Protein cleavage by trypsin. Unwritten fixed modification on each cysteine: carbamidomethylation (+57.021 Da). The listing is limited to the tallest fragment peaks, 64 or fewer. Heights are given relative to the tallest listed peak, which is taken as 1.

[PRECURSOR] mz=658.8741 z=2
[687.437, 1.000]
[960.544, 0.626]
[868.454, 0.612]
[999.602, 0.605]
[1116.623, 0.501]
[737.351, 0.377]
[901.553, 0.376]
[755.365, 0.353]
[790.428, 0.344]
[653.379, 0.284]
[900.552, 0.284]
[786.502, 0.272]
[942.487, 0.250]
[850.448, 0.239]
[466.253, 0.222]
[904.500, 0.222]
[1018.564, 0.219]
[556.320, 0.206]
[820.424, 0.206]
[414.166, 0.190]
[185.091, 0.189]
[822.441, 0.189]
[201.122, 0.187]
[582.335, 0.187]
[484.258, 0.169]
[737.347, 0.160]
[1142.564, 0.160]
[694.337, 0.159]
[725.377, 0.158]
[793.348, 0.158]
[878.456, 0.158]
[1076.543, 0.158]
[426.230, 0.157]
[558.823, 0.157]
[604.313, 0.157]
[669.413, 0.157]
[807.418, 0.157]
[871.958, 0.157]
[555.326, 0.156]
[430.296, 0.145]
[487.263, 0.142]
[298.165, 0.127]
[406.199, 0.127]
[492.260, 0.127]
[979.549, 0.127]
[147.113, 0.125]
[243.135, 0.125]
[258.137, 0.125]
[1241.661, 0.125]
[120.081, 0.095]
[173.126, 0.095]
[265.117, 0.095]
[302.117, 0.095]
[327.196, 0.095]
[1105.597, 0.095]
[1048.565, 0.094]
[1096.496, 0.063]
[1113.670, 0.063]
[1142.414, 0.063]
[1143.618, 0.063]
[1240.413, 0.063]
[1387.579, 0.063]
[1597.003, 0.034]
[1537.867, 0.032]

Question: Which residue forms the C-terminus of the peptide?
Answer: Arginine, written R.

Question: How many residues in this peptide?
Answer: Number of residues: 12.

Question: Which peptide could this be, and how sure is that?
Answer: SIGVGLHAFFIR
How sure: 99%

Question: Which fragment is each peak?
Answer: 582.335 -> y4, 653.379 -> y5, 790.428 -> y6, 960.544 -> y8, 1116.623 -> y10, 558.823 -> y10(2+), 201.122 -> b2, 258.137 -> b3, 173.126 -> a2, 327.196 -> internal IGVG, 120.081 -> F immonium

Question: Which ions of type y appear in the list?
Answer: y4, y5, y6, y8 and y10.

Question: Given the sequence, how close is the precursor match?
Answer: We calculate m/z 658.8773, so the error is -4.9 ppm.

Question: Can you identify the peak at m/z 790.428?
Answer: Assignment for m/z 790.428: y6, i.e. the last 6 residues (HAFFIR), charge 1+.